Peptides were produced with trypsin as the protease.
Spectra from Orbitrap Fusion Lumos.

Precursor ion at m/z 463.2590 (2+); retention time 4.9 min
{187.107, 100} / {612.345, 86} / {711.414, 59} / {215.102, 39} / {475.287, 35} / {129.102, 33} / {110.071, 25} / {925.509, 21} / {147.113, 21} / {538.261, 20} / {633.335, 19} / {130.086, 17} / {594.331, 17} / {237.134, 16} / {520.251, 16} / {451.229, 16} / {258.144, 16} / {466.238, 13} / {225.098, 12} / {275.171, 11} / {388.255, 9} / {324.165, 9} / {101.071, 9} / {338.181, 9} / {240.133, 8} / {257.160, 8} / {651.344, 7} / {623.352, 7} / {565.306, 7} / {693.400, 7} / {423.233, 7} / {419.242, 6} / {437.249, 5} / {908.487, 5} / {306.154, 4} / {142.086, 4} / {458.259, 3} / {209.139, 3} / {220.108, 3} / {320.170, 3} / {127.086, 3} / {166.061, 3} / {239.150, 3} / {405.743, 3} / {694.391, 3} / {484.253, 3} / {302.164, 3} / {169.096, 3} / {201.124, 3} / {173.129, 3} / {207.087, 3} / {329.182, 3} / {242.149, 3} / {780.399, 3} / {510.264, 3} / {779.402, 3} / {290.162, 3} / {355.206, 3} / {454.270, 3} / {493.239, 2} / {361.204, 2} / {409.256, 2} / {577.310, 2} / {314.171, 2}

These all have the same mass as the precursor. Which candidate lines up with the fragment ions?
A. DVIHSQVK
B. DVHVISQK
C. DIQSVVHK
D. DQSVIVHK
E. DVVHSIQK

Best fit: E

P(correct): 99%
Fragment matches:
mz,ion
187.107,a2
612.345,y5
711.414,y6
215.102,b2
475.287,y4
129.102,y1-H2O
110.071,H immonium
925.509,precursor
147.113,y1
538.261,b5
633.335,b6-H2O
130.086,y1-NH3
594.331,y5-H2O
237.134,internal VH
520.251,b5-H2O
451.229,b4
258.144,y2-NH3
466.238,internal HSIQ
225.098,internal HS
275.171,y2
388.255,y3
324.165,internal VHS
101.071,Q immonium
338.181,internal HSI
257.160,y2-H2O
651.344,b6
623.352,a6
693.400,y6-H2O
423.233,a4
437.249,internal VHSI
306.154,internal VHS-H2O
458.259,y4-NH3
209.139,internal VH-CO
320.170,internal HSI-H2O
405.743,y7++
694.391,y6-NH3
201.124,internal SI
173.129,internal SI-CO
207.087,internal HS-H2O
329.182,internal SIQ
242.149,internal IQ
780.399,b7 M+1
510.264,a5
779.402,b7
314.171,b3